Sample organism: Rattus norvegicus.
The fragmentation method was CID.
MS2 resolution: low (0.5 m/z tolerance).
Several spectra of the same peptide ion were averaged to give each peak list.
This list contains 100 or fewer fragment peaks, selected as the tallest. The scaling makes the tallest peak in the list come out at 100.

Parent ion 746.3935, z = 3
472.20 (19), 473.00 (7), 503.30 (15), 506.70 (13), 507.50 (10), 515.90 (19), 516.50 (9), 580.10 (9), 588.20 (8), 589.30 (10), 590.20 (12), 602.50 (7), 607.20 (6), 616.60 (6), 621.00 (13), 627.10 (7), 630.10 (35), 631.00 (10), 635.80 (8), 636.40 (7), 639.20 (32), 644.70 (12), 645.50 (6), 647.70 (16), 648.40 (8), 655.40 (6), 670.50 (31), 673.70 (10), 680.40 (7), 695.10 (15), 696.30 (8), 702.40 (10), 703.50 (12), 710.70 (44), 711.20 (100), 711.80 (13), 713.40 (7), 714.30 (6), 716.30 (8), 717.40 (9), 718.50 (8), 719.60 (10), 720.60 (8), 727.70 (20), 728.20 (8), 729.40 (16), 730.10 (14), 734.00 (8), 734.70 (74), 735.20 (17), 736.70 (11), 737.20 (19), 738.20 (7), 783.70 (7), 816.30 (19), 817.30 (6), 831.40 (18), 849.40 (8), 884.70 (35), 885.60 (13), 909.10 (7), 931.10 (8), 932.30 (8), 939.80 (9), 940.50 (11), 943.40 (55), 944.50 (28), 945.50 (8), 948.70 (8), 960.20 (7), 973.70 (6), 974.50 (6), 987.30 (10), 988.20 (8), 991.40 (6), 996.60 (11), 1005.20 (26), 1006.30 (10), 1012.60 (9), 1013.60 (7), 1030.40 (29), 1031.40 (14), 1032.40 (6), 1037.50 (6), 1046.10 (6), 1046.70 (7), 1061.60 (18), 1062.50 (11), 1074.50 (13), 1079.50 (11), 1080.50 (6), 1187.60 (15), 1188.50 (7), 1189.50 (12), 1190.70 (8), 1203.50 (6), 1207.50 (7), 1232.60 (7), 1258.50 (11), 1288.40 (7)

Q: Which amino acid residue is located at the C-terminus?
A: K (lysine).

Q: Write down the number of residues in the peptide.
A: Residues: 20.

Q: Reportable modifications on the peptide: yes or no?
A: No, none.

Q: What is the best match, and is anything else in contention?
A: EVLQHLETEKSPEESAALVK
Conf.: 99%

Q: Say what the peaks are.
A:
717.40  y(7)
943.40  y(9)
1030.40  y(10)
515.90  y(10)²⁺
580.10  y(11)²⁺
644.70  y(12)²⁺
695.10  y(13)²⁺
884.70  y(16)²⁺
948.70  y(17)²⁺
1005.20  y(18)²⁺
670.50  y(18)³⁺
607.20  b(5)
849.40  b(7)
1079.50  b(9)
1207.50  b(10)
589.30  b(5)-H2O
702.40  b(6)-H2O
831.40  b(7)-H2O
1061.60  b(9)-H2O
590.20  y(16)³⁺ or b(5)-NH3
816.30  y(15)²⁺ or b(14)-H2O²⁺
944.50  y(9)+i
1031.40  y(10)+i
1062.50  b(9)-H2O+i
1080.50  b(9)+i

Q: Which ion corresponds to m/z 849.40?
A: The peak at m/z 849.40 is b(7): the first 7 residues (EVLQHLE), charge 1+.

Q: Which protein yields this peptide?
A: Geranylgeranyl transferase type-2 subunit alpha (Rabggta, Q08602), residues 71 to 90.

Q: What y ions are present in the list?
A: y7, y9, y10, y11, y12, y13, y16, y17 and y18.